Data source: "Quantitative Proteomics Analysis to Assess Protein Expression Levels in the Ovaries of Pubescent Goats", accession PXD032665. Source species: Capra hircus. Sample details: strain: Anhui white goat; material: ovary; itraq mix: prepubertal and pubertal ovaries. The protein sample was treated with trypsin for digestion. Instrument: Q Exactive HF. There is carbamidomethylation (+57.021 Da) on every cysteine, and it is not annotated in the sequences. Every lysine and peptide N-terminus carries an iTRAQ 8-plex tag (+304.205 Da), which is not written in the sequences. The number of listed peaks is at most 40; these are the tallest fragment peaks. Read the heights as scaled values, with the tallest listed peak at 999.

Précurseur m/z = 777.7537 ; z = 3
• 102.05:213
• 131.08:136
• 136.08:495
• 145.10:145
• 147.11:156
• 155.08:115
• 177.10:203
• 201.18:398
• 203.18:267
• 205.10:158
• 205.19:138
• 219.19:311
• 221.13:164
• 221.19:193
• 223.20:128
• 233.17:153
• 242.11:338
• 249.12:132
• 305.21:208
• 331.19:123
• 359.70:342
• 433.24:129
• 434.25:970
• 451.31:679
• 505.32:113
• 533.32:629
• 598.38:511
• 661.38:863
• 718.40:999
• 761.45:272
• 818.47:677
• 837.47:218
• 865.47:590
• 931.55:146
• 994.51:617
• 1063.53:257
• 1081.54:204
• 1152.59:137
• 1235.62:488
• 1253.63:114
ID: EVQGFESATFLGYFK (0.99)
Modifications: only the fixed ones | Cleavages seen: 14 of 14 | Observed mass: 2330.239 Da | Order not fixed by the main ion series: none
Fragment ions: b4 718.40, b1 434.25, b3 661.38, y1 451.31, y4 818.47, b2 533.32, b6 994.51, b5 865.47, y2 598.38, Y immonium 136.08, b9-H2O 1235.62, y3 761.45, b7-H2O 1063.53, a5 837.47, E immonium 102.05, whole tag 305.21, b7 1081.54, internal GF-CO 177.10, internal TF-CO 221.13, internal GF 205.10, y5 931.55, b8 1152.59, internal TF 249.12, internal ATFL 433.24, b9 1253.63, a2 505.32